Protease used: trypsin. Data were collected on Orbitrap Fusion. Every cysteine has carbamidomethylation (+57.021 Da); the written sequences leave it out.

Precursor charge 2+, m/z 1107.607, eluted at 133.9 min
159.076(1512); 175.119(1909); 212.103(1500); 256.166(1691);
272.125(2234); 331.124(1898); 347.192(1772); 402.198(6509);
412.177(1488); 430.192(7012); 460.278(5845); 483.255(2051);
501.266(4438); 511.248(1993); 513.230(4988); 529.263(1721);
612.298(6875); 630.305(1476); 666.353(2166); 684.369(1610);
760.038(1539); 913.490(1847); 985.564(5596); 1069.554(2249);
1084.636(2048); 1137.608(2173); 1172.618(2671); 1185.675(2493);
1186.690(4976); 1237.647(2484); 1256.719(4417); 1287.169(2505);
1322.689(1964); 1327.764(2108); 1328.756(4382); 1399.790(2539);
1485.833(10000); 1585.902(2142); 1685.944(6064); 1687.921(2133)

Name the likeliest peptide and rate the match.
{"ASDGVVTVSAAATVAQAAAILAEK": 0.99}

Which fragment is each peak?
159.08	b2
256.17	internal GVV
272.13	internal DGV
331.12	b4
347.19	y3
402.20	a5
412.18	b5-H2O
430.19	b5
460.28	y4
501.27	a6
511.25	b6-H2O
529.26	b6
612.30	b7-H2O
630.31	b7
985.56	y10
1084.64	y11
1185.68	y12
1256.72	y13
1327.76	y14
1485.83	y16
1685.94	y18